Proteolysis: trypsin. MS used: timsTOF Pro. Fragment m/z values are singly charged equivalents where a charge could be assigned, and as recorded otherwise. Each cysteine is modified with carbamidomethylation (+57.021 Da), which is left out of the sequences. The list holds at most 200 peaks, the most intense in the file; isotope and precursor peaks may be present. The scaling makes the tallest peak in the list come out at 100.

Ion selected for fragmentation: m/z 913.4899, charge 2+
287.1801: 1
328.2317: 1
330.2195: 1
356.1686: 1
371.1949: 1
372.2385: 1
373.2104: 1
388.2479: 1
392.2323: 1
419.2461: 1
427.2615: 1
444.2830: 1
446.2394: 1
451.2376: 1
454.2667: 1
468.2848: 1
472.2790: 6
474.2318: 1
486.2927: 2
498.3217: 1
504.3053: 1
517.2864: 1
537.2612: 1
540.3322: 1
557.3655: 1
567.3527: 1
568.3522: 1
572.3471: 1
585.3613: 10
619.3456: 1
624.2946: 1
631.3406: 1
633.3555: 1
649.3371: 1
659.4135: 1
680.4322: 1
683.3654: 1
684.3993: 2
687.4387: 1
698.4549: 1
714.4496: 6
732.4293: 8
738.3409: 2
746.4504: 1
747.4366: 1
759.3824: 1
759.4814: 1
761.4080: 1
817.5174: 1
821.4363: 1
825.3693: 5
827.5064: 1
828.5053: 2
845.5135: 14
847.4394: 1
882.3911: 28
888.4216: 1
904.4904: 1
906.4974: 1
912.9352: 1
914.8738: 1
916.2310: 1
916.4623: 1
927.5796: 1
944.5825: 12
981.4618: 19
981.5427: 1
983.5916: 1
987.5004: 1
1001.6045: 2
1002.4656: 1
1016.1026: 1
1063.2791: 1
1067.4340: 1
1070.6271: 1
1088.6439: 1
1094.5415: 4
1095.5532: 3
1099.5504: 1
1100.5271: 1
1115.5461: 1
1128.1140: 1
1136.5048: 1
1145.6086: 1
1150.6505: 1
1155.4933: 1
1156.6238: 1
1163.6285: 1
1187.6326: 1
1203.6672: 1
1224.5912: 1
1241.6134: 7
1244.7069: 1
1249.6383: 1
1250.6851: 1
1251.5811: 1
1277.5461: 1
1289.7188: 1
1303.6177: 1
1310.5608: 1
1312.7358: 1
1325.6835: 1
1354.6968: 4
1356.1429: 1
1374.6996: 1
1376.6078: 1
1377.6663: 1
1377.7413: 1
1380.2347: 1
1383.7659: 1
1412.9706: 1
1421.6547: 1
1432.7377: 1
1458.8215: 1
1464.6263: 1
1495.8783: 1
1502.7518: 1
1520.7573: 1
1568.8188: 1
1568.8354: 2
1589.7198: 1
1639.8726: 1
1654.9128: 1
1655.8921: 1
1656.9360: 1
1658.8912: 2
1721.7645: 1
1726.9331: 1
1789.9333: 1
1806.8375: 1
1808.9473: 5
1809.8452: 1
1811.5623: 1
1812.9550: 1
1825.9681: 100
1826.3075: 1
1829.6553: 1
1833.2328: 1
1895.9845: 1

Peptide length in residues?
17 residues.

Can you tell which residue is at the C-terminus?
That is arginine (R).

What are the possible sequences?
VSAK[hydroxyisobutyryl]LFIVGSNSSSSTR
Reliability: 90%

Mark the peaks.
373.2104 -> int SAK[hydroxyisobutyryl], 444.2830 -> a4, 454.2667 -> b4-18, 472.2790 -> b4, 486.2927 -> int SAK[hydroxyisobutyryl]L, 537.2612 -> y5, 557.3655 -> a5, 567.3527 -> b5-18, 585.3613 -> b5, 624.2946 -> y6, 732.4293 -> b6, 738.3409 -> y7, 817.5174 -> a7, 825.3693 -> y8, 827.5064 -> b7-18, 845.5135 -> b7, 882.3911 -> y9, 904.4904 -> prec-18^2, 944.5825 -> b8, 981.4618 -> y10, 983.5916 -> b9-18, 1001.6045 -> b9, 1070.6271 -> b10-18, 1088.6439 -> b10, 1094.5415 -> y11, 1095.5532 -> y11+i, 1224.5912 -> y12-17, 1241.6134 -> y12, 1289.7188 -> b12, 1354.6968 -> y13, 1568.8354 -> y14, 1639.8726 -> y15, 1825.9681 -> prec

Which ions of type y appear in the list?
y5, y6, y7, y8, y9, y10, y11, y12, y13, y14 and y15.

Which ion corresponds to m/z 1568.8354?
The peak at m/z 1568.8354 is assigned to y14, which represents the last 14 residues (KLFIVGSNSSSSTR), charge 1+.